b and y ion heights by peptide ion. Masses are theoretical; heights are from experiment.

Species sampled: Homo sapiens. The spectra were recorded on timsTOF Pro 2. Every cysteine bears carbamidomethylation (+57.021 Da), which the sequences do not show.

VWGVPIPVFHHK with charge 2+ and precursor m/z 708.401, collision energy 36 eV
(286.155,0.694) b2
(343.176,1.000) b3
(421.231,0.476) y3
(442.245,0.596) b4
(539.298,0.400) b5
(652.382,0.381) b6
(764.420,0.415) y6
(848.503,0.324) b8
(877.504,0.476) y7
(974.557,0.970) y8
(1073.625,0.355) y9
(1130.647,0.098) y10
(1132.630,0.423) b10

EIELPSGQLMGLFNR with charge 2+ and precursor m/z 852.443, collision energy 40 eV
(243.134,0.887) b2
(372.177,1.000) b3
(436.230,0.916) y3
(485.261,0.821) b4
(549.314,0.442) y4
(582.313,0.307) b5
(606.336,0.781) y5
(669.345,0.485) b6
(737.376,0.971) y6
(850.460,0.653) y7
(854.425,0.522) b8
(967.509,0.307) b9
(978.519,0.230) y8
(1035.540,0.412) y9
(1098.550,0.179) b10
(1122.572,0.263) y10
(1219.625,0.580) y11
(1268.656,0.391) b12
(1332.709,0.175) y12
(1415.724,0.255) b13
(1461.752,0.321) y13

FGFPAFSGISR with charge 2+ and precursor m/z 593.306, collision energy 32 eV
(262.151,0.324) y2
(352.166,0.582) b3
(432.257,0.410) y4
(449.218,0.320) b4
(519.289,0.551) y5
(520.255,0.516) b5
(666.357,0.473) y6
(737.394,0.414) y7
(834.447,1.000) y8
(924.461,0.188) b9
(1038.537,0.500) y10

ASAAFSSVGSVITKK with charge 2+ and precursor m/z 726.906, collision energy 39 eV
(275.208,0.630) y2
(301.151,0.498) b4
(376.255,1.000) y3
(448.219,0.796) b5
(489.340,0.469) y4
(622.283,0.441) b7
(675.440,0.953) y6
(721.352,0.299) b8
(732.461,0.303) y7
(831.530,0.621) y8
(918.562,0.289) y9
(1005.594,0.825) y10
(1152.662,0.545) y11

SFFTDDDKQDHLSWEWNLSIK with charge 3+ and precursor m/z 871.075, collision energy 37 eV
(347.229,0.461) y3
(483.224,0.958) b4
(668.776,0.965) b11^2
(713.278,0.364) b6
(725.318,1.000) b12^2
(760.435,0.602) y6
(889.478,0.874) y7
(1007.487,0.776) y16^2
(1019.434,0.329) b16^2
(1065.000,0.476) y17^2
(1076.456,0.594) b17^2
(1115.524,0.734) y18^2
(1162.589,0.853) y9
(1176.514,0.629) b19^2
(1189.058,0.846) y19^2